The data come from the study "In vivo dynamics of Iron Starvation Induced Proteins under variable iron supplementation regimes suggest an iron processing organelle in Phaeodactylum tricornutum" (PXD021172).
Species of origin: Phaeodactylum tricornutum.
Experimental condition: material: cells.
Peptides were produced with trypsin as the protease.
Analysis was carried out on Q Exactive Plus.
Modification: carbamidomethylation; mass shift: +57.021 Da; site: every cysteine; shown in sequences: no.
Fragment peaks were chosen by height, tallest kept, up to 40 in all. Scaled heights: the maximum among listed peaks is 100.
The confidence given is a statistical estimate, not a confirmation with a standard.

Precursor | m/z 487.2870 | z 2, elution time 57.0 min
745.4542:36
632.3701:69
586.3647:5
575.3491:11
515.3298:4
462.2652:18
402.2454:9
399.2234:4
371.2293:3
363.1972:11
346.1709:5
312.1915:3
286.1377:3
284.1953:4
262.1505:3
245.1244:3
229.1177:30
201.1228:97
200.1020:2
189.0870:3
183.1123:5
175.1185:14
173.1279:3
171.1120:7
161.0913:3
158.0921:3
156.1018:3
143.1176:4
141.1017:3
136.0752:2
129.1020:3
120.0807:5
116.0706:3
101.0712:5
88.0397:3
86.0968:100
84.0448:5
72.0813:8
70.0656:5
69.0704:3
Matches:
- DIIGLVTSR: secure
Formula: C42H76N12O14 | Calculated mass: 972.5604 Da | Share of listed intensity explained: 86% | Cleavages seen: 7 of 8 | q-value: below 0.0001 | Protein match: Delta-1-pyrroline-5-carboxylate synthase (P5CS, B7GBH2) | Taxon: Phaeodactylum tricornutum
Assignments: 86.0968 [immonium L/I]; 201.1228 [a2]; 632.3701 [y6]; 745.4542 [y7]; 229.1177 [b2]; 462.2652 [y4]; 175.1185 [y1]; 363.1972 [y3]; 575.3491 [y5]; 72.0813 [immonium V]; 171.1120 [int(IG)]; 346.1709 [y3-NH3]; 284.1953 [int(IIG)]; 399.2234 [b4]; 143.1176 [int(IG-CO)]; 158.0921 [y1-NH3]; 88.0397 [a1]; 189.0870 [int(TS)]; 262.1505 [y2]; 371.2293 [a4]; 245.1244 [y2-NH3]; 161.0913 [int(TS-CO)]